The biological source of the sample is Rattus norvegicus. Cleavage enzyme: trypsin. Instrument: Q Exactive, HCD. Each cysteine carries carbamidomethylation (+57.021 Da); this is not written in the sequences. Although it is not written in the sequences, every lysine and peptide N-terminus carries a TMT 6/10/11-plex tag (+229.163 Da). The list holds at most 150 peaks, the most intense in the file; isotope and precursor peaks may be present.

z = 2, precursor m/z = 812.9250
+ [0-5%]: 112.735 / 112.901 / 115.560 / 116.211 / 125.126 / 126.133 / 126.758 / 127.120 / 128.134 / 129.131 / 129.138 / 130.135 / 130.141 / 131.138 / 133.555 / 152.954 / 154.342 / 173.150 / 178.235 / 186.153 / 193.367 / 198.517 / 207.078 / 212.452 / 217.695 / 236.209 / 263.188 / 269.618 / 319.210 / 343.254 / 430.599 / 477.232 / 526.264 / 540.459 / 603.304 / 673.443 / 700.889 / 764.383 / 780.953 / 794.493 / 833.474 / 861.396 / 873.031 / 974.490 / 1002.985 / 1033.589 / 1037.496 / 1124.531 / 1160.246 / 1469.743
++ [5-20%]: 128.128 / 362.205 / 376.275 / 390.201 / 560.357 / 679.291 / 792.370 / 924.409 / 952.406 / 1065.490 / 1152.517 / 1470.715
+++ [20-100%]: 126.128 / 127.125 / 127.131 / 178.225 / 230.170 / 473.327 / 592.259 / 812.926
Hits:
1. CSDSLCLSPK | 99%
Mods: only the fixed ones
Share of listed intensity explained: 82%
Measured neutral mass: 1623.835 Da
Interpreted peaks: [(126.13, "reporter"), (126.13, "reporter"), (127.12, "reporter"), (127.13, "reporter"), (127.13, "reporter"), (128.13, "reporter"), (128.13, "reporter"), (129.13, "reporter"), (129.14, "reporter"), (130.14, "reporter"), (130.14, "reporter"), (131.14, "reporter"), (230.17, "whole tag"), (362.21, "a1"), (376.28, "y1"), (390.20, "b1"), (473.33, "y2"), (477.23, "b2"), (560.36, "y3"), (592.26, "b3"), (673.44, "y4"), (679.29, "b4"), (764.38, "a5"), (792.37, "b5"), (812.93, "precursor²⁺"), (833.47, "y5"), (924.41, "a6"), (952.41, "b6"), (1033.59, "y7"), (1037.50, "a7"), (1065.49, "b7"), (1124.53, "a8"), (1152.52, "b8")]